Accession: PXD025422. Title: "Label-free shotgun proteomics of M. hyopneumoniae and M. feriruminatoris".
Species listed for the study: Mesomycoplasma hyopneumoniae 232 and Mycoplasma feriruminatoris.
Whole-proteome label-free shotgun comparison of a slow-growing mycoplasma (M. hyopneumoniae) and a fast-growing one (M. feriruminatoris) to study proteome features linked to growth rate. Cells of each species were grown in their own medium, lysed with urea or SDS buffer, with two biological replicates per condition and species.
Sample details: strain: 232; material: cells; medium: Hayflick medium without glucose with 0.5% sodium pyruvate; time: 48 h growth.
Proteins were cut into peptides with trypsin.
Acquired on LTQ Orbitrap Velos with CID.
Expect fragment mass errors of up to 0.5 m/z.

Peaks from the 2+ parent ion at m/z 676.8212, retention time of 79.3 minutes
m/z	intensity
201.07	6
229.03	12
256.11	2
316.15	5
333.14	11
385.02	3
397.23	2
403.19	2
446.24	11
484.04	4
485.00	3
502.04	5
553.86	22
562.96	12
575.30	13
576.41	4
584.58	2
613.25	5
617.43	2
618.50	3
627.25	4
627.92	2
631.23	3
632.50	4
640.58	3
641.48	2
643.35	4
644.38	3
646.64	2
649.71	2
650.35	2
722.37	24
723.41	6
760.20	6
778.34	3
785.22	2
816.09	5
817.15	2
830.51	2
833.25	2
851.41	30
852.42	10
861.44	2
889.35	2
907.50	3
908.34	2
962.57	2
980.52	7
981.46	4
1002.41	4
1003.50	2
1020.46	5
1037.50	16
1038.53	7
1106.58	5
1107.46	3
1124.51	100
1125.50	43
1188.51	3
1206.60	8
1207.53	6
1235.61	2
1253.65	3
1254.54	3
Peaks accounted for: y2 +WK = 333.14 | y3 +L = 446.24 | y4 +E = 575.30 | y5 +F = 722.37 | y6 +E = 851.41 | y7 +E = 980.52 | y8 +G = 1037.50 | y9 +S = 1124.51 | y9 2+ = 562.96 | y10 +E = 1253.65 | y10 2+ = 627.25 | b2 +VE = 229.03 | b6 = 631.23 | b7 +F = 778.34 | b8 +E = 907.50 | b10 +LW = 1206.60 | y9-H2O = 1106.58 | y9-H2O 2+ = 553.86 | y10-H2O = 1235.61 | b6-H2O = 613.25 | b8-H2O = 889.35 | b9-H2O = 1002.41 | b10-H2O = 1188.51 | a2 = 201.07 | y4 M+1 = 576.41 | y5 M+1 = 723.41 | y6 M+1 = 852.42 | b8 M+1 = 908.34 | y7 M+1 = 981.46 | b9-H2O M+1 = 1003.50 | y8 M+1 = 1038.53 | y9 M+1 = 1125.50 | b10 M+1 = 1207.53 | y10 M+1 = 1254.54
Putative peptide: VESGEEFELWK (0.99)
Monoisotopic mass: 1351.6296 Da
Precursor mass error: -1.3 ppm
Bonds covered: 10 of 10
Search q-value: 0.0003
Protein: Protein translocase subunit SecA (secA, Q601A7)
Residues: 845-855
Species: Mesomycoplasma hyopneumoniae